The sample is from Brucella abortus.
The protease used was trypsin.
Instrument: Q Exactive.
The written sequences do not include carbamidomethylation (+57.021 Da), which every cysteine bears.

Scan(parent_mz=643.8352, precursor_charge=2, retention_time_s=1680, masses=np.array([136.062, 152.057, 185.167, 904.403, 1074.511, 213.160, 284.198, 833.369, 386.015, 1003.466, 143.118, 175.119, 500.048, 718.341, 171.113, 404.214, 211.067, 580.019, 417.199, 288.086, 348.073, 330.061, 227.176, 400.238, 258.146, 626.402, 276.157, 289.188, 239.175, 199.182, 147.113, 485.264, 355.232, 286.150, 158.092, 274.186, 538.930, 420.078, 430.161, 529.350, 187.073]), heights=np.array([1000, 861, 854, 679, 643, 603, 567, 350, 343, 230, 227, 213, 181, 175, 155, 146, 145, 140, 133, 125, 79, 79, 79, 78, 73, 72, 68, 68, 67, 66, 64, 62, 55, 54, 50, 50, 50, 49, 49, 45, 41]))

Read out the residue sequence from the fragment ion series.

The precursor at m/z 643.8352, charge 2+, has a neutral mass of 1285.656 Da.

Stepping through the y ions from the C-terminus, beginning from water plus a proton (19.018):
y1 147.113: +128.095 = K
y3 289.188: +142.075 = tentatively A + A
y4 404.214: +115.026 = D
y(n) 718.341: +314.127 = tentatively Q + W, order unknown
y(n) 833.369: +115.028 = D
y(n) 904.403: +71.034 = A
y(n) 1003.466: +99.063 = V
y(n) 1074.511: +71.045 = A
Remainder from the last y ion to MH+: 212.15 = tentatively L/I + V, order unknown

In the b series, reading runs from the N-terminus and begins at a proton (1.007):
b2 213.160: +212.153 = tentatively L/I + V, order unknown
b3 284.198: +71.038 = A

The steps fix {212.153}AVAD{314.127}D{142.075}K, where a mass stands for residues that they leave open.

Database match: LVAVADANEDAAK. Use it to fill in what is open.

LV accounts for the 212.153 gap (calc. 212.152).
ANE accounts for the 314.127 gap (calc. 314.123).
AA accounts for the 142.075 gap (calc. 142.074).
Peptide mass: 1285.651 Da (calculated).

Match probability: 0.99
Annotated peaks: 143.118 (int. VA-CO) | 147.113 (y1) | 171.113 (int. VA) | 185.167 (a2) | 187.073 (int. AD) | 213.160 (b2) | 284.198 (b3) | 289.188 (y3) | 404.214 (y4) | 430.161 (int. DANE) | 718.341 (y7) | 833.369 (y8) | 904.403 (y9) | 1003.466 (y10) | 1074.511 (y11)